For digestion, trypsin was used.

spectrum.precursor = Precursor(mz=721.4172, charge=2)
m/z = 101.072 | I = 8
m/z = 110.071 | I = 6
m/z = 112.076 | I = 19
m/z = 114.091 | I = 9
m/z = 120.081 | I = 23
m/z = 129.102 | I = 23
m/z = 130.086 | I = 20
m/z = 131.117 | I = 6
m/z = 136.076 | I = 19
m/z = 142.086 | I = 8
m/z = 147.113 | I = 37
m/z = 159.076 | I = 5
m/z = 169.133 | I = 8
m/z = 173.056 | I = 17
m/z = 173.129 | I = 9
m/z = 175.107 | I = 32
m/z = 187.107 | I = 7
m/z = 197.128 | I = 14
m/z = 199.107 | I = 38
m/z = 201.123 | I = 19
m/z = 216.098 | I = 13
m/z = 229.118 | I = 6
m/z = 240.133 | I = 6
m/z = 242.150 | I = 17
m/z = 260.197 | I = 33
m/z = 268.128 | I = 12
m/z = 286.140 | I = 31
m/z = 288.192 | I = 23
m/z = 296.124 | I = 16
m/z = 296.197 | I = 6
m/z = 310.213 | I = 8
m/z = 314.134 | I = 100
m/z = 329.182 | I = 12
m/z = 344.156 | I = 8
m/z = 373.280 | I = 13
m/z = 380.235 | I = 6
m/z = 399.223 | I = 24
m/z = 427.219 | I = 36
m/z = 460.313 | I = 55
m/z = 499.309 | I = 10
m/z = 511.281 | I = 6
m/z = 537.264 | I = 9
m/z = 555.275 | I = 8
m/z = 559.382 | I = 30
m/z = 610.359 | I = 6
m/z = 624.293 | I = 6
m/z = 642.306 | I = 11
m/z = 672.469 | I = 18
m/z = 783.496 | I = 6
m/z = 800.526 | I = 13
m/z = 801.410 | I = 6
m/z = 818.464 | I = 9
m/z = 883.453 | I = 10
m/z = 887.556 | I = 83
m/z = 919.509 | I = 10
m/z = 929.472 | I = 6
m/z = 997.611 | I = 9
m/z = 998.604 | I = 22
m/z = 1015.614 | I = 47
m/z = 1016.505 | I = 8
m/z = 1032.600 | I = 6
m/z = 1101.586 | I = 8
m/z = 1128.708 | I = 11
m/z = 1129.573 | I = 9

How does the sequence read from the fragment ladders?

Precursor: m/z 721.4172; charge: 2+; neutral mass: 1440.820 Da.

Here is the y series, read from the C-terminus and starting from water plus a proton (19.018):
y1 147.113: +128.095 = K
y2 260.197: +113.084 = L/I
y3 373.280: +113.083 = L/I
y4 460.313: +87.033 = S
y5 559.382: +99.069 = V
y6 672.469: +113.087 = L/I
y7 800.526: +128.057 = Q
y8 887.556: +87.030 = S
y9 1015.614: +128.058 = Q
Interval from the last y ion to the full peptide (MH+): 426.21 = an unread stretch

Reading the b ions from the N-terminus, with a proton (1.007) as the start:
b1 142.086: +141.079 = L/I with the terminal +27.99
b2 199.107: +57.021 = G
b3 314.134: +115.027 = D
b4 427.219: +113.085 = L/I
b5 555.275: +128.056 = Q
b6 642.306: +87.031 = S
b8 883.453: +241.147 = a mass that would fit L/I + Q

For the matched peptide, (+27.99)-IGDLQSQIVSLLK, the calculated mass is 1440.819 Da. Caveat: nothing in these steps tells L from I.

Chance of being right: 85%
Annotation: 101.07 [Q immonium]; 114.09 [a1]; 129.10 [y1-H2O]; 130.09 [y1-NH3]; 142.09 [b1]; 147.11 [y1]; 173.06 [internal GD]; 173.13 [internal SL-CO]; 187.11 [internal VS]; 199.11 [b2]; 201.12 [internal SL]; 216.10 [internal QS]; 229.12 [internal DL]; 242.15 [internal LQ]; 260.20 [y2]; 286.14 [a3]; 296.12 [b3-H2O]; 314.13 [b3]; 329.18 [internal LQS]; 344.16 [internal QSQ]; 373.28 [y3]; 399.22 [a4]; 427.22 [b4]; 460.31 [y4]; 499.31 [y9-H2O++]; 537.26 [b5-H2O]; 555.28 [b5]; 559.38 [y5]; 624.29 [b6-H2O]; 642.31 [b6]; 672.47 [y6]; 783.50 [y7-NH3]; 800.53 [y7]; 883.45 [b8]; 887.56 [y8]; 997.61 [y9-H2O]; 1015.61 [y9]